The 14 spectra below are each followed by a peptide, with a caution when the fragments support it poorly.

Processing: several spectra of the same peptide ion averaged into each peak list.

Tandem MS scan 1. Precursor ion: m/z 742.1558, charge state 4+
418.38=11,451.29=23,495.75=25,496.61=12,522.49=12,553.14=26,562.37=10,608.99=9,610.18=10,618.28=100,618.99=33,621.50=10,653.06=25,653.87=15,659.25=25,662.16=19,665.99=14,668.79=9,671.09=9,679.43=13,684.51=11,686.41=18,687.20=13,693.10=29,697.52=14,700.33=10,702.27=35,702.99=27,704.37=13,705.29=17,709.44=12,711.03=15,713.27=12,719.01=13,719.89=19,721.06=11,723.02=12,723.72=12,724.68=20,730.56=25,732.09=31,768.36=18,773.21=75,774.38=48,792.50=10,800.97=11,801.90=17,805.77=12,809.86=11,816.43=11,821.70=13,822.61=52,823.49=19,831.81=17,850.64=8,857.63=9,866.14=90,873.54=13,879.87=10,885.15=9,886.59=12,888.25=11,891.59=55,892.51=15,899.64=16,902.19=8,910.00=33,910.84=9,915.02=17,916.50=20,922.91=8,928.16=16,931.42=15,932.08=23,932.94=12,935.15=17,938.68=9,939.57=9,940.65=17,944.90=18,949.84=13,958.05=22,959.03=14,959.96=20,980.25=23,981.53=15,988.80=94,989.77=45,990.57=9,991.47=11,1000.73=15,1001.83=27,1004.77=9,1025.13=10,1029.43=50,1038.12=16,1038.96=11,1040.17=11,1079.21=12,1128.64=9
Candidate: (itraq8)-LDDGSVVNMSVPIVLAIDDEQK(itraq8) (confidence 99%)
PTMs: an iTRAQ 8-plex tag on the N-terminus and an iTRAQ 8-plex tag on K22
Taxon: Arabidopsis thaliana
Annotated peaks: b1 (418.38), y1 (451.29), y8++ or b9++ (618.28), b11-H2O++ (702.27), b4 (705.29), y11++ (773.21), b5 (792.50), b13++ (816.43), y12++ (822.61), y13++ or b14++ (866.14), b6 (891.59), b6 M+1 (892.51), b16++ (958.05), y15++ (988.80), y16++ (1038.12)

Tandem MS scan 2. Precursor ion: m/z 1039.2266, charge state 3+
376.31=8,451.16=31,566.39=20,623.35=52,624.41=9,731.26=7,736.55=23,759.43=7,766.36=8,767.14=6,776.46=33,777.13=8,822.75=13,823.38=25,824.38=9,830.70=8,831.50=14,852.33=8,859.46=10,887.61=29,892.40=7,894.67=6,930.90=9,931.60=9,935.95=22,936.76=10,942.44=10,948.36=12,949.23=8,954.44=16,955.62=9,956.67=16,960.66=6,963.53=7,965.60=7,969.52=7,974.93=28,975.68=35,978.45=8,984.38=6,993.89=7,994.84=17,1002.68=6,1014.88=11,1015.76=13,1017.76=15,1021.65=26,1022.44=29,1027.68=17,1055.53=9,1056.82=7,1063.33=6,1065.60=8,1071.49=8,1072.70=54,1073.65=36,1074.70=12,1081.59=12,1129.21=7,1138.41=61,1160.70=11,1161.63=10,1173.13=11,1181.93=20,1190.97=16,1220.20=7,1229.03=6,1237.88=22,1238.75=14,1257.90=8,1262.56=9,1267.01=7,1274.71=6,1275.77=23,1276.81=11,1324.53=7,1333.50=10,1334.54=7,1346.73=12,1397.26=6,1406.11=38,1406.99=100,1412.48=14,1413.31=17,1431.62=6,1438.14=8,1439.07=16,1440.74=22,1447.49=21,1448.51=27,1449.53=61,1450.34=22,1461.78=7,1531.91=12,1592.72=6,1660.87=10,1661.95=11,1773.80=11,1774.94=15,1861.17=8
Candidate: (itraq8)-AELLQTLSDANAELSSLTMSLGDK(itraq8) (confidence 99%)
PTMs: an iTRAQ 8-plex tag on the N-terminus and an iTRAQ 8-plex tag on K24
Taxon: Arabidopsis thaliana
Annotated peaks: b1 (376.31), y1 (451.16), y2 (566.39), y3 (623.35), y3 M+1 (624.41), y4 (736.55), b12++ (766.36), y5 (823.38), y5 M+1 (824.38), b5 (859.46), b14++ (887.61), b15++ (930.90), y6 (954.44), y6 M+1 (955.62), b6 (960.66), b16-H2O++ (965.60), y16-H2O++ (969.52), b16++ (974.93), y16++ (978.45), y17++ or b17-H2O++ (1022.44), y7 (1055.53), b18-H2O++ (1072.70), b18++ (1081.59), y19++ (1129.21), b19-H2O++ (1138.41), b8 (1160.70), b8 M+1 (1161.63), b20++ (1190.97), b9 or b22++ (1275.77), b23++ (1333.50), b10 (1346.73), b12 (1531.91), b13 (1660.87), b13 M+1 (1661.95), b14 (1773.80), b14 M+1 (1774.94), b15 (1861.17)

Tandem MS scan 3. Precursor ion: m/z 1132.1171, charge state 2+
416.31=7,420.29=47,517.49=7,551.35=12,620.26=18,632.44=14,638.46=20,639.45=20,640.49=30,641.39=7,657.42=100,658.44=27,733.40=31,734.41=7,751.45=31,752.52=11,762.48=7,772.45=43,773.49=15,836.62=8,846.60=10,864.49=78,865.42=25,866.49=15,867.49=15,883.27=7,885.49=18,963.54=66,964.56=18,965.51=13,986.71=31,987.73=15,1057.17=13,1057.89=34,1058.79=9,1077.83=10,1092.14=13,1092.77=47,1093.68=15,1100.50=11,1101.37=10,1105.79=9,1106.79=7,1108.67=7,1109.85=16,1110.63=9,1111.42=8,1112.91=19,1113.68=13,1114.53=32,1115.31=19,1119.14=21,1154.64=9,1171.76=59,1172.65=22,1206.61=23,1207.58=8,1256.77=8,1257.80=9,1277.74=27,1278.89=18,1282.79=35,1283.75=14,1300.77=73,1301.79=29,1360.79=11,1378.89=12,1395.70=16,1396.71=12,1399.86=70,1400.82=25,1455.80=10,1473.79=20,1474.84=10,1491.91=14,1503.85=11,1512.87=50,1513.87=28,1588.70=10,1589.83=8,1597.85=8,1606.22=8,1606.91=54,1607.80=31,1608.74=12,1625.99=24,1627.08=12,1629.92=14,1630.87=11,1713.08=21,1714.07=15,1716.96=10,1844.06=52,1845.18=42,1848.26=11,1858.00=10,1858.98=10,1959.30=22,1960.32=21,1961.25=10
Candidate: (itraq8)-DMSLLVENATIDQLGIAR (confidence 99%)
PTMs: an iTRAQ 8-plex tag on the N-terminus
Taxon: Arabidopsis thaliana
Annotated peaks: y4 (416.31), b1 (420.29), b2 (551.35), b3 (638.46), y6-H2O (639.45), y6 (657.42), y6 M+1 (658.44), b4-H2O (733.40), b4 (751.45), b4 M+1 (752.52), y7 (772.45), y7 M+1 (773.49), a5 (836.62), b5-H2O (846.60), b5 (864.49), b5 M+1 (865.42), y8 (885.49), b6 (963.54), b6 M+1 (964.56), y9 (986.71), y9 M+1 (987.73), y10 (1057.89), y10 M+1 (1058.79), b7 (1092.77), b7 M+1 (1093.68), y11-NH3 (1154.64), y11 (1171.76), y11 M+1 (1172.65), b8 (1206.61), b8 M+1 (1207.58), b9 (1277.74), b9 M+1 (1278.89), y12 (1300.77), y12 M+1 (1301.79), b10-H2O (1360.79), b10 (1378.89), y13 (1399.86), y13 M+1 (1400.82), b11-H2O (1473.79), b11 (1491.91), y14 (1512.87), y14 M+1 (1513.87), b12 (1606.91), b12 M+1 (1607.80), y15 (1625.99), y15 M+1 (1627.08), y16 (1713.08), y16 M+1 (1714.07), b13-H2O (1716.96), y17 (1844.06), y17 M+1 (1845.18)

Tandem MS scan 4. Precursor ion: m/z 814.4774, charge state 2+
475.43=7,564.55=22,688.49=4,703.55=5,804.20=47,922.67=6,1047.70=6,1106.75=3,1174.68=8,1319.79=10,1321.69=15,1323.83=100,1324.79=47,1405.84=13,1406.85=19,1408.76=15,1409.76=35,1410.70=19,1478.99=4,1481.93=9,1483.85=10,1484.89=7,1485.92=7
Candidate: (itraq8)-IGSGSTQEIK(itraq8) (confidence 90%)
PTMs: an iTRAQ 8-plex tag on the N-terminus and an iTRAQ 8-plex tag on K10
Taxon: Arabidopsis thaliana
Annotated peaks: b2 (475.43), y2 (564.55), b5-H2O (688.49), y5 (922.67), b8-NH3 (1047.70)

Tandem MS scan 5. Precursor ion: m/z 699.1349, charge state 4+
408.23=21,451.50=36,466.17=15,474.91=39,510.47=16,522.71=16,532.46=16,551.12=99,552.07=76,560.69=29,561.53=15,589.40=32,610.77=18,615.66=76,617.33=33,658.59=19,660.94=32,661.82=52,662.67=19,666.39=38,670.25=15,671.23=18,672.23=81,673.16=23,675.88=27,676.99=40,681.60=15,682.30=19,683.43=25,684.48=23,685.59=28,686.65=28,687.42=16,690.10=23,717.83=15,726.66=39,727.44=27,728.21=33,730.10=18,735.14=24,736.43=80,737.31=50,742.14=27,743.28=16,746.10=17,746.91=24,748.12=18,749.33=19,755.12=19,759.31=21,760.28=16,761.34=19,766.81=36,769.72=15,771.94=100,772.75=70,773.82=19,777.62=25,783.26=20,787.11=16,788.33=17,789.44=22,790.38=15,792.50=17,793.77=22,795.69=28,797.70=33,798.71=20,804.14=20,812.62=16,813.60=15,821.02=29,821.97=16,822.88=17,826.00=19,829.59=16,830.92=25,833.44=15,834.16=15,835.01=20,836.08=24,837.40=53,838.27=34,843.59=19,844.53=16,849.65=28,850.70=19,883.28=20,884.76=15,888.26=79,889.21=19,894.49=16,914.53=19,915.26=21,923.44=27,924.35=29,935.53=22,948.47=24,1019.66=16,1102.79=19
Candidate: (itraq8)-NLGPYVATMAEIEGLDAHK(itraq8)R (confidence 99%)
PTMs: an iTRAQ 8-plex tag on the N-terminus and an iTRAQ 8-plex tag on K19
Taxon: Arabidopsis thaliana
Annotated peaks: b2 (532.46), b3 (589.40), b10++ (661.82), b11++ (726.66), y10++ (736.43), y11++ (771.94), y12++ (837.40), y13++ (888.26), b6 (948.47), b7 (1019.66)

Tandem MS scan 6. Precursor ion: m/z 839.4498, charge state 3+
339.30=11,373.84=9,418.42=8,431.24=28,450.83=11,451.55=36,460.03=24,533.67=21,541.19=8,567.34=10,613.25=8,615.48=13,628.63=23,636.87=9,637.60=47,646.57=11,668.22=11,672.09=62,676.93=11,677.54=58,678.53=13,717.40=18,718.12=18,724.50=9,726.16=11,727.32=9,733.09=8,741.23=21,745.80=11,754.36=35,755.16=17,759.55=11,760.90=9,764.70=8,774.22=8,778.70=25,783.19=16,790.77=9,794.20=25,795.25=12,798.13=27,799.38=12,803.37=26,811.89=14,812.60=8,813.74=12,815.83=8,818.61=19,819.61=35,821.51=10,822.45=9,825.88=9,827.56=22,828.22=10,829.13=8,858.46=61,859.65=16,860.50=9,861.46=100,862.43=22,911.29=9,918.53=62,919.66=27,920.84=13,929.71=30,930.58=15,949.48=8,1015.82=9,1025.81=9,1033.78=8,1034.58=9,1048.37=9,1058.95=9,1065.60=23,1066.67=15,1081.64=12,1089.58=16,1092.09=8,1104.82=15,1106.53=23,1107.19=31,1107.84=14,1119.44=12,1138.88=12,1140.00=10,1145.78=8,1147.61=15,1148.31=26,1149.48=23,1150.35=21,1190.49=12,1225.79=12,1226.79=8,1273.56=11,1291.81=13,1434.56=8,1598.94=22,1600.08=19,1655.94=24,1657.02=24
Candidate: (itraq8)-LLDIVAC(cam)TTC(cam)FGPSPEK(itraq8) (confidence 99%)
PTMs: an iTRAQ 8-plex tag on the N-terminus, carbamidomethylation on C7, carbamidomethylation on C10 and an iTRAQ 8-plex tag on K17
Taxon: Arabidopsis thaliana
Annotated peaks: b1 (418.42), y1 (451.55), y6++ (460.03), y8++ (613.25), b9-H2O++ (637.60), b9++ or b3 (646.57), y3 (677.54), y3 M+1 (678.53), b4 (759.55), y4 (764.70), b12-H2O++ (819.61), b5 (858.46), b5 M+1 (859.65), y5 (861.46), y5 M+1 (862.43), y6 (918.53), y6 M+1 (919.66), b6 (929.71), b6 M+1 (930.58), b16++ (1033.78), y7 (1065.60), y7 M+1 (1066.67), b7 (1089.58), y8 (1225.79), y8 M+1 (1226.79), b9 (1291.81), b11 (1598.94), b11 M+1 (1600.08), b12 (1655.94), b12 M+1 (1657.02)

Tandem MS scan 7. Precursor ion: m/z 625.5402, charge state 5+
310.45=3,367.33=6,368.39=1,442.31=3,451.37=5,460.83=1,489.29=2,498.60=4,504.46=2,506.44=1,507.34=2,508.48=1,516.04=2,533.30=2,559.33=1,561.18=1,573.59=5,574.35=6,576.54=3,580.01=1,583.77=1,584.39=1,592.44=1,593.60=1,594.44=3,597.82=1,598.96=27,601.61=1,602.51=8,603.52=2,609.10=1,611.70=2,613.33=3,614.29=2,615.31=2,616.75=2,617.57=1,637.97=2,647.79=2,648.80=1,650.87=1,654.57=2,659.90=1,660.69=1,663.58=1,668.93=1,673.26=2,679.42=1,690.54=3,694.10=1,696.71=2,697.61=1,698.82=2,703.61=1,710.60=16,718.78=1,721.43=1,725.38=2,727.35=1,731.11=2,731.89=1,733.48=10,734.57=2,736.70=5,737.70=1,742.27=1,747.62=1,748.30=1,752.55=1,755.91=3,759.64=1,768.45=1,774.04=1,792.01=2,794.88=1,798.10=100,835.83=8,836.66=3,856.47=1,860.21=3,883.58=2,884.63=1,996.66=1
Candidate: (itraq8)-TTILPAEDEMPEIM(ox)DSFK(itraq8)K(itraq8) (confidence 90%); (itraq8)-TTILPAEDEM(ox)PEIMDSFK(itraq8)K(itraq8) (confidence 10%)
PTMs: an iTRAQ 8-plex tag on the N-terminus, oxidation on M14, an iTRAQ 8-plex tag on K18 and an iTRAQ 8-plex tag on K19
Taxon: Arabidopsis thaliana
Annotated peaks under the best match: y1 (451.37), b2-H2O (489.29), y6++ (690.54), b4 (733.48), b4 M+1 (734.57), y15+++ (798.10), y9++ (860.21)

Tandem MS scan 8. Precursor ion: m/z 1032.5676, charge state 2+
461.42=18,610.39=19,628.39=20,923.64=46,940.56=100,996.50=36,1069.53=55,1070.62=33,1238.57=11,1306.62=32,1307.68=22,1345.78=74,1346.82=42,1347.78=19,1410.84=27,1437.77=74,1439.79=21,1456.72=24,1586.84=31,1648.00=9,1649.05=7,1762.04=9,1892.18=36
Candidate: (itraq8)-REEFEEISIPILER (confidence 90%)
PTMs: an iTRAQ 8-plex tag on the N-terminus
Annotated peaks: b1 (461.42), y5-NH3 (610.39), y8 (940.56), y9 (1069.53), y9 M+1 (1070.62), b8-H2O (1306.62), y11 (1345.78), y11 M+1 (1346.82), b9 (1437.77), y12-H2O (1456.72), y13-NH3 (1586.84), b11 (1648.00), b11 M+1 (1649.05)

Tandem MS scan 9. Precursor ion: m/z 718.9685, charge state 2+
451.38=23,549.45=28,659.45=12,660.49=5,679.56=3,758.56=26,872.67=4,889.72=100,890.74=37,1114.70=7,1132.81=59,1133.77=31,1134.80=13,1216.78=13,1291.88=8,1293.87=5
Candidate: (itraq8)-GTITVIPK(itraq8) (confidence 90%)
PTMs: an iTRAQ 8-plex tag on the N-terminus and an iTRAQ 8-plex tag on K8
Taxon: Arabidopsis thaliana
Annotated peaks: y1 (451.38), b4-H2O (659.45), b4-H2O M+1 (660.49), b5-H2O (758.56), b6-NH3 (872.67), b6 (889.72), b6 M+1 (890.74)

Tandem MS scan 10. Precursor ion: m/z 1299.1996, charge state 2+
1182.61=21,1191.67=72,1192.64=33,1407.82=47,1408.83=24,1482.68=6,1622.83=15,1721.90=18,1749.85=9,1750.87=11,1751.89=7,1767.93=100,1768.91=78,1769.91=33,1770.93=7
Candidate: (itraq8)-LAIIDPTSGDQPLYNEDK(itraq8) (confidence 60%)
Annotated peaks: y7 (1182.61), y10 (1482.68), y13-H2O (1749.85), y13-NH3 (1750.87), y13-NH3 M+1 (1751.89), y13 (1767.93), y13 M+1 (1768.91)

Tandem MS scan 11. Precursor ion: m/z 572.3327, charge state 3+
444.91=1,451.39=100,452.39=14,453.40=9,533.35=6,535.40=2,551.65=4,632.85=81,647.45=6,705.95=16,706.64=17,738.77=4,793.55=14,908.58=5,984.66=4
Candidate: (itraq8)-IDIFDENLK(itraq8) (confidence 99%)
PTMs: an iTRAQ 8-plex tag on the N-terminus and an iTRAQ 8-plex tag on K9
Taxon: Arabidopsis thaliana
Annotated peaks: y1 (451.39), y1 M+1 (452.39), b2 (533.35), y6++ (535.40), b8++ (632.85), b4 (793.55), b5 (908.58)

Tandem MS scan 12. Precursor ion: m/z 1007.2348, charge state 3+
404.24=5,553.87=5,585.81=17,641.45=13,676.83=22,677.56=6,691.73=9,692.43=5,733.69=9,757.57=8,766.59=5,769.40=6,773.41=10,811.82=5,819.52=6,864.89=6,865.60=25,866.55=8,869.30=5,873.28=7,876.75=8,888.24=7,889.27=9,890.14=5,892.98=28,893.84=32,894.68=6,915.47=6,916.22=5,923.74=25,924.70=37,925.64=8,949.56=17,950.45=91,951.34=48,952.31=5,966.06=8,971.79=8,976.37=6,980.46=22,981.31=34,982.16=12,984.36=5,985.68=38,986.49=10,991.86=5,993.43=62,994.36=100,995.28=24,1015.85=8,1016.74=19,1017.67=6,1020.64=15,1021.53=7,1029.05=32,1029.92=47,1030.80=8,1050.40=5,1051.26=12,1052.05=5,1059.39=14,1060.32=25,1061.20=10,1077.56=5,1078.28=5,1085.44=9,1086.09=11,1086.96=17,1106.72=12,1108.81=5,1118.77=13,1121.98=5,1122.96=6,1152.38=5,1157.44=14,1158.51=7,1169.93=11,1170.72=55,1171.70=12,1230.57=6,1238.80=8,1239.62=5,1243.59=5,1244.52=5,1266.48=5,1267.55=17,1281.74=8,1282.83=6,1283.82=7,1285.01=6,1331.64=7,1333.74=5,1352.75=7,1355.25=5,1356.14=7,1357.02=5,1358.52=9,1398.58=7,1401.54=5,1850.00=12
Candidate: (itraq8)-FLSNVPGVYAIGDVIPGPM(ox)LAHK(itraq8) (confidence 99%)
PTMs: an iTRAQ 8-plex tag on the N-terminus, oxidation on M19 and an iTRAQ 8-plex tag on K23
Taxon: Arabidopsis thaliana
Annotated peaks: y8++ (585.81), y3-H2O or b9++ (641.45), b11++ (733.69), b4 (766.59), b5 (865.60), b5 M+1 (866.55), b14++ (869.30), b17-H2O++ (993.43), y6 (1016.74), y6 M+1 (1017.67), y17-H2O++ (1020.64), y17++ (1029.92), b18++ (1051.26), y18++ (1078.28), b8 (1118.77), y8 (1170.72), y8 M+1 (1171.70), b9 (1281.74), b9 M+1 (1282.83), y9 (1283.82), b10 (1352.75), b15 (1850.00)

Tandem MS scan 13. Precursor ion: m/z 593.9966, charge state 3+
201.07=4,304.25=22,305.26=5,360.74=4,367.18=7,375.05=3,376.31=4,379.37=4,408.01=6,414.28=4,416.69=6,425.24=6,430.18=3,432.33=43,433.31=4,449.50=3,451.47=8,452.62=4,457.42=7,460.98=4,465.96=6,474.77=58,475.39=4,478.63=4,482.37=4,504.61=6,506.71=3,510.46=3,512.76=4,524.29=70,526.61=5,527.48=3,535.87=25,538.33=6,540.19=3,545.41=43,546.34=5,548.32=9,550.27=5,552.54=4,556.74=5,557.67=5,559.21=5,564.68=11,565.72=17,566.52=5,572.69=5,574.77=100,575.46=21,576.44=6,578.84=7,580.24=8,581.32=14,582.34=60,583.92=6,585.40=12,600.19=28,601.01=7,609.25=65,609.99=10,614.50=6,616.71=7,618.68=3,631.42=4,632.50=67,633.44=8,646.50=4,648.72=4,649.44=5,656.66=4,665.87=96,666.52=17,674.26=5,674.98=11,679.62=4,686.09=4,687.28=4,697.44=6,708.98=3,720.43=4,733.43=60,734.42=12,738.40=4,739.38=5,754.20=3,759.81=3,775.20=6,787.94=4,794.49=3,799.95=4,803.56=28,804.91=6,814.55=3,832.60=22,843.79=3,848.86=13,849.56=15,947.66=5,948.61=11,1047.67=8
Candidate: (itraq8)-ASSVAQ(deam)VVTSLQER (confidence 99%)
PTMs: an iTRAQ 8-plex tag on the N-terminus and deamidation on Q6
Taxon: Arabidopsis thaliana
Annotated peaks: y2 (304.25), b1 (376.31), y3-H2O (414.28), y3 (432.33), y3 M+1 (433.31), b7++ (474.77), b8++ (524.29), y4 (545.41), y4 M+1 (546.34), b9++ (574.77), b4-H2O (631.42), y5 (632.50), y5 M+1 (633.44), b4 (649.44), b11++ (674.98), b5 (720.43), y6 (733.43), y6 M+1 (734.42), b13++ (803.56), y7 (832.60), b6 (849.56), b7 (948.61), b8 (1047.67)

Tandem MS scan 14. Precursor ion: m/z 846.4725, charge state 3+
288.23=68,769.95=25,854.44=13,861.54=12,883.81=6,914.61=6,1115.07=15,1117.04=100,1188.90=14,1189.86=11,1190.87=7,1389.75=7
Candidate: (itraq8)-SGALEVGK(itraq8)EVEAAVDADLR (confidence 60%)
Annotated peaks: y2 (288.23), b11++ (854.44), b6 (861.54), b17-H2O++ or b17-NH3++ (1117.04)

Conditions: Origin (species): Arabidopsis thaliana. Fragment ions were generated by CID. Fragment tolerance: 0.5 m/z.